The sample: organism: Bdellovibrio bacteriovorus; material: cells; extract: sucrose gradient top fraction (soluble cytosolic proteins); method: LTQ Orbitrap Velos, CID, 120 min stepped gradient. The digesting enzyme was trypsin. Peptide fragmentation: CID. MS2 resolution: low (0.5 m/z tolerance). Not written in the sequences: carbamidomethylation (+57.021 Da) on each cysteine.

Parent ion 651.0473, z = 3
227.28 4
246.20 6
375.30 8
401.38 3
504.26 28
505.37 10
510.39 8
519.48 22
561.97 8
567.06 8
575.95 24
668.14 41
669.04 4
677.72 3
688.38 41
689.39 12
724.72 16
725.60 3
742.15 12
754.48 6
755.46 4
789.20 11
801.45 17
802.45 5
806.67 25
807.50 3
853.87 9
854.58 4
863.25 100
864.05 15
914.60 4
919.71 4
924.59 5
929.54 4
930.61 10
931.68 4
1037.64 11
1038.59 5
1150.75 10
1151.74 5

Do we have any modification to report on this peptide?
The answer is no.

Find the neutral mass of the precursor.
From (m/z − 1.00728) × 3 we get 1950.120 Da.

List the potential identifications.
LLLEERPSVILAIEEAR, 0.99

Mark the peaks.
b2	227.28
y2	246.20
y3	375.30
y7++	401.38
y4	504.26
y4 iso1	505.37
b9-H2O++	510.39
b9++	519.48
b10-H2O++	567.06
b10++ or y15+++	575.95
b12++	668.14
y12++	677.72
y6	688.38
y6 iso1	689.39
b13++	724.72
y13++	742.15
b6	754.48
b14++	789.20
y7	801.45
y7 iso1	802.45
y14++	806.67
b15++ or y15-H2O++	853.87
y15++	863.25
y8	914.60
y16++	919.71
b9	1037.64
b9 iso1	1038.59
b10	1150.75
b10 iso1	1151.74

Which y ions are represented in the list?
y2, y3, y4, y6, y7, y8, y12, y13, y14, y15 and y16.

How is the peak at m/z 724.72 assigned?
Peak m/z 724.72 -> b13++: the first 13 residues (LLLEERPSVILAI), charge 2+.

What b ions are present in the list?
b2, b6, b9, b10, b12, b13 and b14.

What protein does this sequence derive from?
Transcription elongation factor GreA (greA, Q6ML22, Bdellovibrio bacteriovorus), residues 26 to 42.